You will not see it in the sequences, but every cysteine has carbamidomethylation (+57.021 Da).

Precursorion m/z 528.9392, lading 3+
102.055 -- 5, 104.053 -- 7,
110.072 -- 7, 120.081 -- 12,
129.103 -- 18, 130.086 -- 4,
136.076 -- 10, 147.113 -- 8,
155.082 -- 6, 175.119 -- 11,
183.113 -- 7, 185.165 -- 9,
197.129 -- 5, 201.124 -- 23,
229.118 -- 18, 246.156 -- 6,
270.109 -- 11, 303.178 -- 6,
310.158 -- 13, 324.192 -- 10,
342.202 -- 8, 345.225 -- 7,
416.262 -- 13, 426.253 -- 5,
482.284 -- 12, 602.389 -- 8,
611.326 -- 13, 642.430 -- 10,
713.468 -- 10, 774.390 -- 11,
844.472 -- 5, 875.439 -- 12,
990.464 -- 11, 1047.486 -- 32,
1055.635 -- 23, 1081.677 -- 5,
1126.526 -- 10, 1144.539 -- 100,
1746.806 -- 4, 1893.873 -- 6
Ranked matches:
#1 EVLVPGDTYEHVAR | confident
Elemental formula: C70H109N19O23
Theoretical neutral mass: 1583.7944 Da
Matched intensity: 66%
Bonds covered: 12 of 13
Source protein: Uncharacterized protein (Tb08.29H22.750, Q57VZ8)
Location: 301-314
Taxon: Trypanosoma brucei
Observed mass: 1583.796 Da
Identified fragments: [(102.055, "a1"), (110.072, "imm(H)"), (136.076, "imm(Y)"), (155.082, "int(PG)"), (175.119, "y1"), (197.129, "int(VP)"), (201.124, "a2"), (229.118, "b2"), (246.156, "y2"), (270.109, "int(PGD)"), (324.192, "b3-H2O"), (342.202, "b3"), (345.225, "y3"), (482.284, "y4"), (611.326, "y5"), (774.390, "y6"), (875.439, "y7"), (990.464, "y8"), (1047.486, "y9"), (1126.526, "y10-H2O"), (1144.539, "y10")]

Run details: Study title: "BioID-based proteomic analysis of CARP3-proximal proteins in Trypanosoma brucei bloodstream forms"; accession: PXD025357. In terms of species, the sample is from Trypanosoma brucei. Conditions of this sample: material: cells; time: bloodstream form. The sample was digested using trypsin. The instrument used was Q Exactive. Where isotope peaks gave a fragment's charge, it was converted to its singly charged m/z.